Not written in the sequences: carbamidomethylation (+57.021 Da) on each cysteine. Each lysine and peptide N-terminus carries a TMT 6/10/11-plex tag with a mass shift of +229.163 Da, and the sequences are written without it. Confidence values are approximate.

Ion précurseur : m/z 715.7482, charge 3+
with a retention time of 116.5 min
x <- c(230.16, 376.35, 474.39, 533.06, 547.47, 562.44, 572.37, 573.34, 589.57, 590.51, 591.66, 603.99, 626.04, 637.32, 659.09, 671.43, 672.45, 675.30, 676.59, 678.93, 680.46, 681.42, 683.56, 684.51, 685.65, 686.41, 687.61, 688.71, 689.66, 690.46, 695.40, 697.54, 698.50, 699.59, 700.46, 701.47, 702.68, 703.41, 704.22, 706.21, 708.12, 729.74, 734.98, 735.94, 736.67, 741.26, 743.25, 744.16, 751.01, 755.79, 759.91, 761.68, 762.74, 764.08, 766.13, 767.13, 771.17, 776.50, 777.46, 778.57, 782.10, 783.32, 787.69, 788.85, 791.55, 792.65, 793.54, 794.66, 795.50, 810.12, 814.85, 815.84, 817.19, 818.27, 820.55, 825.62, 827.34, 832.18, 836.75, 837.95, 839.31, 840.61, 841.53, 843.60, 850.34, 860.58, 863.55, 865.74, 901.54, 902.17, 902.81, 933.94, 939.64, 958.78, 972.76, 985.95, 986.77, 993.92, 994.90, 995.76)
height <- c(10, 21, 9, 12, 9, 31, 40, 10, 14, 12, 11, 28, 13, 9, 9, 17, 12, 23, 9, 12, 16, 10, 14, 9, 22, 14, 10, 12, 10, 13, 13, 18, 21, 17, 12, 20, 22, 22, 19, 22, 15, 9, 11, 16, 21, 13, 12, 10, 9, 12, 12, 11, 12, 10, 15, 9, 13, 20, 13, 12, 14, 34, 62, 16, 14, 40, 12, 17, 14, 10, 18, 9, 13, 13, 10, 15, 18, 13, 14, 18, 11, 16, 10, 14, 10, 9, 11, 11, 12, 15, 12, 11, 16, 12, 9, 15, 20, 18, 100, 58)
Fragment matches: y1 376.35 | y2 562.44 | y4 776.50 | y5 939.64 | y8++ 787.69 | b3 572.37 | b6++ 603.99 | b7++ 685.65 | b8++ 735.94 | b9++ 792.65 | b3 13C 573.34
Proposed peptides:
1) NIDKYNYTLWK | 99%
Precursor mass error: -0.5 ppm | Matched intensity: 19% | Bonds covered: 6 of 10 | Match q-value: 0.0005 | Protein's organism: Homo sapiens | Observed mass: 2144.223 Da

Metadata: Sample: Homo sapiens. The peptides come from proteins digested with trypsin. Run on Orbitrap Fusion, fragmented with CID. Low-resolution MS/MS; allow 0.5 m/z on fragment masses.